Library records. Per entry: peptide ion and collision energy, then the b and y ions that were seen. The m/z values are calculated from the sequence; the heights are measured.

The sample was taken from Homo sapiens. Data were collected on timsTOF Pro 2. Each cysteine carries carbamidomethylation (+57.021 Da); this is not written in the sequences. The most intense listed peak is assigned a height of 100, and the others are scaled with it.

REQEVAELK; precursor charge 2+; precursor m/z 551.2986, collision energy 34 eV
productMz:955.4843; rel:41; ion:b8+ | productMz:945.4888; rel:28; ion:y8+ | productMz:842.4003; rel:50; ion:b7+ | productMz:713.3577; rel:32; ion:b6+ | productMz:642.3206; rel:29; ion:b5+
productMz:543.2521; rel:70; ion:b4+ | productMz:260.1969; rel:100; ion:y2+

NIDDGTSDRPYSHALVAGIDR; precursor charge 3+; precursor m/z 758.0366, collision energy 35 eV
productMz:1458.6244; rel:10; ion:b13+ | productMz:1321.5656; rel:12; ion:b12+ | productMz:1298.6852; rel:15; ion:y12+ | productMz:1234.5334; rel:12; ion:b11+ | productMz:1201.6324; rel:15; ion:y11+
productMz:1079.5298; rel:21; ion:y20++ | productMz:1071.4701; rel:4; ion:b10+ | productMz:1049.4955; rel:19; ion:b20++ | productMz:1038.5691; rel:5; ion:y10+ | productMz:1022.9878; rel:100; ion:y19++
productMz:974.4174; rel:21; ion:b9+ | productMz:965.4743; rel:37; ion:y18++ | productMz:951.5370; rel:4; ion:y9+ | productMz:907.9608; rel:47; ion:y17++ | productMz:906.9292; rel:17; ion:b17++
productMz:879.4501; rel:13; ion:y16++ | productMz:871.4106; rel:29; ion:b16++ | productMz:828.9263; rel:21; ion:y15++ | productMz:821.8764; rel:52; ion:b15++ | productMz:818.3163; rel:2; ion:b8+
productMz:814.4781; rel:25; ion:y8+ | productMz:785.4102; rel:28; ion:y14++ | productMz:765.3344; rel:39; ion:b14++ | productMz:743.4410; rel:77; ion:y7+ | productMz:729.8159; rel:29; ion:b13++
productMz:727.8968; rel:29; ion:y13++ | productMz:703.2893; rel:12; ion:b7+ | productMz:661.2864; rel:14; ion:b12++ | productMz:649.8462; rel:19; ion:y12++ | productMz:630.3569; rel:80; ion:y6+
productMz:617.7704; rel:12; ion:b11++ | productMz:616.2573; rel:11; ion:b6+ | productMz:531.2885; rel:58; ion:y5+ | productMz:519.7881; rel:24; ion:y10++ | productMz:515.2096; rel:11; ion:b5+
productMz:476.2722; rel:38; ion:y9++ | productMz:460.2514; rel:20; ion:y4+ | productMz:458.1881; rel:23; ion:b4+ | productMz:403.2299; rel:26; ion:y3+ | productMz:343.1612; rel:33; ion:b3+
productMz:228.1343; rel:21; ion:b2+

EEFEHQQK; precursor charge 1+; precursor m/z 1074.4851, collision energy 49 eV
productMz:945.4424; rel:29; ion:y7+ | productMz:928.3795; rel:100; ion:b7+ | productMz:816.3999; rel:57; ion:y6+ | productMz:800.3210; rel:48; ion:b6+ | productMz:672.2624; rel:89; ion:b5+
productMz:669.3315; rel:48; ion:y5+ | productMz:540.2889; rel:62; ion:y4+ | productMz:535.2035; rel:35; ion:b4+

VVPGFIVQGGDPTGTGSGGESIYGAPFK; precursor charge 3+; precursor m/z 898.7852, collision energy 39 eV
productMz:1427.6802; rel:37; ion:y15+ | productMz:1370.6587; rel:47; ion:y14+ | productMz:1324.6896; rel:7; ion:b14+ | productMz:1269.6110; rel:53; ion:y13+ | productMz:1267.6681; rel:16; ion:b13+
productMz:1248.6057; rel:41; ion:y26++ | productMz:1212.5895; rel:65; ion:y12+ | productMz:1125.5575; rel:42; ion:y11+ | productMz:1069.5676; rel:46; ion:b11+ | productMz:1068.5360; rel:36; ion:y10+
productMz:1041.4923; rel:56; ion:y22++ | productMz:1011.5146; rel:27; ion:y9+ | productMz:991.9581; rel:19; ion:y21++ | productMz:927.9289; rel:44; ion:y20++ | productMz:899.4182; rel:100; ion:y19++
productMz:897.5193; rel:29; ion:b9+ | productMz:882.4720; rel:41; ion:y8+ | productMz:840.4978; rel:38; ion:b8+ | productMz:813.3939; rel:47; ion:y17++ | productMz:795.4399; rel:18; ion:y7+
productMz:714.3437; rel:69; ion:y15++ | productMz:712.4392; rel:32; ion:b7+ | productMz:682.3559; rel:49; ion:y6+ | productMz:613.3708; rel:9; ion:b6+ | productMz:606.7984; rel:72; ion:y12++
productMz:519.2925; rel:61; ion:y5+ | productMz:506.2609; rel:41; ion:y9++ | productMz:500.2867; rel:52; ion:b5+ | productMz:462.2711; rel:38; ion:y4+ | productMz:391.2340; rel:59; ion:y3+
productMz:296.1969; rel:30; ion:b3+